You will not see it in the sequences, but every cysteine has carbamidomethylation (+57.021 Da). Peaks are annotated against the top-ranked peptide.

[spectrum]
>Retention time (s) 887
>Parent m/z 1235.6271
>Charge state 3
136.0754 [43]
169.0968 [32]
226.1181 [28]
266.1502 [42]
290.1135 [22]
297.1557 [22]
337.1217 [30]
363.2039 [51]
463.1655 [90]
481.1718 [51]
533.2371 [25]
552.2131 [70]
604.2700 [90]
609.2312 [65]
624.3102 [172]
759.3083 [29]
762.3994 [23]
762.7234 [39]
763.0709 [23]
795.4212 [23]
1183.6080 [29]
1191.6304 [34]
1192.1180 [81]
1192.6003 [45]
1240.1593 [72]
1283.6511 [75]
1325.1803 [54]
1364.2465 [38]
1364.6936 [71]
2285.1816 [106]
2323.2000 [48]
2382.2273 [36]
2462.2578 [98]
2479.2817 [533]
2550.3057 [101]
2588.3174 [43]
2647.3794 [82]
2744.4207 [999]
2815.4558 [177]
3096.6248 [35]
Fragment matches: y(6) = 624.3102 | y(12) = 1283.6511 | y(21) = 2285.1816 | y(22) = 2382.2273 | y(22)^2 = 1191.6304 | y(23) = 2479.2817 | y(23)^2 = 1240.1593 | y(24) = 2550.3057 | y(25) = 2647.3794 | y(26) = 2744.4207 | y(27) = 2815.4558 | y(30) = 3096.6248 | b(2) = 337.1217 | b(4) = 481.1718 | b(5) = 552.2131 | b(6) = 609.2312 | y(23)-NH3 = 2462.2578 | b(4)-H2O = 463.1655 | b(8)-H2O = 759.3083 | internal PA = 169.0968 | internal AGP = 226.1181 | internal APP = 266.1502 | internal AGPA = 297.1557 | internal PPAP = 363.2039 | immonium Y = 136.0754
Candidates:
- [Acetyl]-MYSGAGPALAPPAPPPPIQGYAFKPPPRPDFGTSGR (90%)
Monoisotopic mass: 3703.8610 Da
Precursor mass error: -0.4 ppm
Intensity explained: 82%
Measured neutral mass: 3703.859 Da
Residues whose order the peaks leave open: M1-Y2, S3-G4, P7-L9, P16-K24, P25-D30, F31-R36

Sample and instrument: Protein digestion was performed with trypsin. Spectra from Orbitrap Fusion Lumos.